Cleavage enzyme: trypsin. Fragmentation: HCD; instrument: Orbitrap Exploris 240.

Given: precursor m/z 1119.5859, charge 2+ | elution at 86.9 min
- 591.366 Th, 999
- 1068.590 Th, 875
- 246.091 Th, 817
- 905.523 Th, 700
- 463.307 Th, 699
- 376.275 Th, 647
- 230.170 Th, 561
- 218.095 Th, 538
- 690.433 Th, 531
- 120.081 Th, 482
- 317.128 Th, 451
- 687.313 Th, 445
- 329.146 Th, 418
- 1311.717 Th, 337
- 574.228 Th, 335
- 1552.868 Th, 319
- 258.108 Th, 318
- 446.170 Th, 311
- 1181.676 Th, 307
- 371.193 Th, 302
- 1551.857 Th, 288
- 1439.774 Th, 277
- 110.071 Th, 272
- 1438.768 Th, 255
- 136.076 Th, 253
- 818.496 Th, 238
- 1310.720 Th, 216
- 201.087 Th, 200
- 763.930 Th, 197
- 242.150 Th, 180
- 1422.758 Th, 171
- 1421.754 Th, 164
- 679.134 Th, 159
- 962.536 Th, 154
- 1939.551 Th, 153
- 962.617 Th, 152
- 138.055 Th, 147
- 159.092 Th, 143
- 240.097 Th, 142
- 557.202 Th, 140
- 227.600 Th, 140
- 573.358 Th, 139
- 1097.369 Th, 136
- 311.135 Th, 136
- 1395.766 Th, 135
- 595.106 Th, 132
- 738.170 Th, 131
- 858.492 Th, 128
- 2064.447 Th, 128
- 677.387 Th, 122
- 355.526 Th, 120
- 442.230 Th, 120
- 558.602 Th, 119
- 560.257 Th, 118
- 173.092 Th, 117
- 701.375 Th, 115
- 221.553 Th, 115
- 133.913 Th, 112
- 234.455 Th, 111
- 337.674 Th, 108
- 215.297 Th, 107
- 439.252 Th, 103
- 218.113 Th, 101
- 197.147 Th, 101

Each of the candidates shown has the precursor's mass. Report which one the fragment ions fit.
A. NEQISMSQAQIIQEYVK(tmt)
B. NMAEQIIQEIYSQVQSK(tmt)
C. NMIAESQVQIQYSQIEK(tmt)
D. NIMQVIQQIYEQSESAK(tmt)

Candidate B. Matched b and y ion counts: 1 for A, 16 for B, 2 for C and 2 for D.

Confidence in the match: high, 99%
Fragment ions:
376.28 y1
463.31 y2
591.37 y3
690.43 y4
818.50 y5
905.52 y6
1068.59 y7
1181.68 y8
1310.72 y9
1438.77 y10
1551.86 y11
246.09 b2
317.13 b3
446.17 b4
574.23 b5
687.31 b6
573.36 y3-H2O
1421.75 y10-NH3
557.20 b5-NH3
218.10 a2
173.09 internal-AE-CO
201.09 internal-AE
240.10 internal-EQ-H2O
242.15 internal-QI
258.11 internal-EQ
311.14 internal-AEQ-H2O
329.15 internal-AEQ
371.19 internal-EQI
442.23 internal-AEQI
136.08 imm Y
230.17 tag ion
1311.72 y9 isotope
1422.76 y10-NH3 isotope
1439.77 y10 isotope
1552.87 y11 isotope